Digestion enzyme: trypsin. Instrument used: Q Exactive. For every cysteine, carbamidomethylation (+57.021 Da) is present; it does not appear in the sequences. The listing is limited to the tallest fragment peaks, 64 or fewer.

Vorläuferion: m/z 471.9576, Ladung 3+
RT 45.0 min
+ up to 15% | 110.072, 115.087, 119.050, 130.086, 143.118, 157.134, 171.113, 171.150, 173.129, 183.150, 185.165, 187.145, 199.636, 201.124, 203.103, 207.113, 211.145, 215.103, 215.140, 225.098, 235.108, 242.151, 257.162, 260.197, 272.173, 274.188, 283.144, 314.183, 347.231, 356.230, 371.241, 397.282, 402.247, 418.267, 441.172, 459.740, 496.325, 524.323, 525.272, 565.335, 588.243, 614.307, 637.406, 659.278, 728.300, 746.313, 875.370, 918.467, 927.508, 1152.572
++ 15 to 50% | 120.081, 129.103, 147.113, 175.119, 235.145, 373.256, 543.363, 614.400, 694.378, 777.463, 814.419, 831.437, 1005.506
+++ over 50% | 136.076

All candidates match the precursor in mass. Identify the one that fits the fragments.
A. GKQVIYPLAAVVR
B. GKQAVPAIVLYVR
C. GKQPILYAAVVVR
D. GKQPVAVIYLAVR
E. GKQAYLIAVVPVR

Option C, GKQPILYAAVVVR. Looking at matched b and y ions, we get 4 for A, 3 for B, 9 for C, 3 for D and 4 for E.

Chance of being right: 0.99
Labelled peaks: {"136.08": "imm(Y)", "175.12": "y1", "242.15": "internal-AAV", "257.16": "y2-NH3", "274.19": "y2", "314.18": "b3", "356.23": "y3-NH3", "373.26": "y3", "496.33": "a5", "524.32": "b5", "543.36": "y5", "614.40": "y6", "637.41": "b6", "777.46": "y7"}
Probable second peptide in the scan: VYFSSHEFASLK [z=3] - y1 147.11, y2 260.20, y3 347.23, y4 418.27, y5 565.34, y6 694.38, y7 831.44, y8 918.47, y9 1005.51, y10 1152.57